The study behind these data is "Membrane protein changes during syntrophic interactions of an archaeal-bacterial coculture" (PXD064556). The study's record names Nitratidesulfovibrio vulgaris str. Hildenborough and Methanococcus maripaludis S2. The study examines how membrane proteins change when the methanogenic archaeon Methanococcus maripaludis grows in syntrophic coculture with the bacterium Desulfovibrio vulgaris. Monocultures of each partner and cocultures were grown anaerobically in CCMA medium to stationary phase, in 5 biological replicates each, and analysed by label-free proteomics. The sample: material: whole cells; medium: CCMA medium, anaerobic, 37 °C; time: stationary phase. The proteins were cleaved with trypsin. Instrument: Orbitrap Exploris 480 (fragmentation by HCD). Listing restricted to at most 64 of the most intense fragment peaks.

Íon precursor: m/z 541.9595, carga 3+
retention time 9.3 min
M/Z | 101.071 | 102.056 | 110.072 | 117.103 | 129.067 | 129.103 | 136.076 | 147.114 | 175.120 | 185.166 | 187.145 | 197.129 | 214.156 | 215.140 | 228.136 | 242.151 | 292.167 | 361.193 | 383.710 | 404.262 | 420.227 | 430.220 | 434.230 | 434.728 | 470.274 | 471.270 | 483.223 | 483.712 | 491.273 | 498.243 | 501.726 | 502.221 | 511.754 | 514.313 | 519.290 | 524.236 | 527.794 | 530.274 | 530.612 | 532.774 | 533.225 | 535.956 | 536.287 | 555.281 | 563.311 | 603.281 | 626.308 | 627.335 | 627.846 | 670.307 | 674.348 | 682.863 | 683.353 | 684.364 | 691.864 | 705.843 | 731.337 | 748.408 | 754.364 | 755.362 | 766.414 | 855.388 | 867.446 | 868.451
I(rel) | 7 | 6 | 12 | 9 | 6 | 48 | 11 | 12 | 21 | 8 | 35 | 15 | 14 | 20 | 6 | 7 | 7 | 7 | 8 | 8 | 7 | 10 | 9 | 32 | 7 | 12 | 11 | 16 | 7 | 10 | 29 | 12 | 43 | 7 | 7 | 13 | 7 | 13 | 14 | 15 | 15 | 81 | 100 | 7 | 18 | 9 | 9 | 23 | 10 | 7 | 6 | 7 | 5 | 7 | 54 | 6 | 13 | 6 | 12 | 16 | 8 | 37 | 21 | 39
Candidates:
* QIEQALREHDTKR - 99%
Formula: C67H114N24O23
Theoretical neutral mass: 1622.8489 Da
Precursor mass error: +4.8 ppm
Explained intensity: 37%
Bond coverage: 8 of 12
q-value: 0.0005
Observed mass: 1622.857 Da
Labelled peaks: p-NH3^3+ 536.287; p-H2O^3+ 535.956; y11^2+ 691.864; y10^2+ 627.335; y1 175.120; y9^2+ 563.311; a2 214.156; immonium H 110.072; y3 404.262; int. ALRE 470.274; a1 101.071; b2 242.151; y8^2+ 527.794; y11-H2O^2+ 682.863; y4 519.290; immonium E 102.056; y12^2+ 748.408; y11-NH3^2+ 683.353